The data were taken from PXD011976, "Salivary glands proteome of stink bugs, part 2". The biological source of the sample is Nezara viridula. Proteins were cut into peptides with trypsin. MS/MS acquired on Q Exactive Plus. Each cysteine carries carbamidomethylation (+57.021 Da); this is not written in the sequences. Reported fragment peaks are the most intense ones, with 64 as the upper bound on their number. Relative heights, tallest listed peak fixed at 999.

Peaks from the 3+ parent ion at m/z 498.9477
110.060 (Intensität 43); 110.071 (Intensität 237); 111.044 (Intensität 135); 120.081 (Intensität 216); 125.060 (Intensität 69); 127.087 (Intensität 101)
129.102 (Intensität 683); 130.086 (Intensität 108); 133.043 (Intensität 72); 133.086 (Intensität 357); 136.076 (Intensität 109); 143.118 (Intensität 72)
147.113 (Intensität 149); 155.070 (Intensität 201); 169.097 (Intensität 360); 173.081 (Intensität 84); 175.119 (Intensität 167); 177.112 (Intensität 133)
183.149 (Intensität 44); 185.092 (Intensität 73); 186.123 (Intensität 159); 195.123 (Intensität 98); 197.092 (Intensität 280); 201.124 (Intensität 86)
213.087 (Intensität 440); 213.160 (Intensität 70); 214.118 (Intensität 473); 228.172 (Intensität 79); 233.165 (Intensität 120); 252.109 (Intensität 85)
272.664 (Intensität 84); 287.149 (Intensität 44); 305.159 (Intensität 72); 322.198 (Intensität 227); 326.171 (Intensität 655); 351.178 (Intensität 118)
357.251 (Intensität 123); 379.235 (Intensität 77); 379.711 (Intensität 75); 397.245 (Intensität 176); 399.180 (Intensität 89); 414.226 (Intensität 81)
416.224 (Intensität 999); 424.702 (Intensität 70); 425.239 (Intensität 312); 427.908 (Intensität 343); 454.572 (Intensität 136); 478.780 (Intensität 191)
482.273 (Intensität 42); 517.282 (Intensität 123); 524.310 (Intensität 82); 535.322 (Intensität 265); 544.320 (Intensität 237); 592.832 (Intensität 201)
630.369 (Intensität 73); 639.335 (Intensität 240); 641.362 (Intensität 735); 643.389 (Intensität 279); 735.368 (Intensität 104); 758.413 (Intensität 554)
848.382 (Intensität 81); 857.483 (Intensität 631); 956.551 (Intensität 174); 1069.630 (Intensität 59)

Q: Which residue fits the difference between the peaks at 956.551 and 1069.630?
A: The gap comes to 113.079. The residue that fits is leucine or isoleucine (L/I), residue mass 113.084.

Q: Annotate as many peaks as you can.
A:
* 416.224 = y4
* 641.362 = y12^2
* 326.171 = int PDL
* 857.483 = y8
* 758.413 = y7
* 214.118 = b2
* 213.087 = int PD
* 427.908 = y12^3
* 425.239 = int PDLV
* 197.092 = b2-NH3
* 643.389 = y6
* 535.322 = y10^2
* 639.335 = int PDLVVD
* 544.320 = y5
* 322.198 = y6^2
* 592.832 = y11^2
* 478.780 = y9^2
* 956.551 = y9
* 175.119 = y1
* 186.123 = a2
* 272.664 = y5^2
* 524.310 = int PDLVV
* 228.172 = int VK
* 379.711 = y7^2
* 185.092 = int PS
* 213.160 = int LV
* 1069.630 = y10

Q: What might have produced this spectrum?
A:
1. VNPDLVVDVKPSGR 99%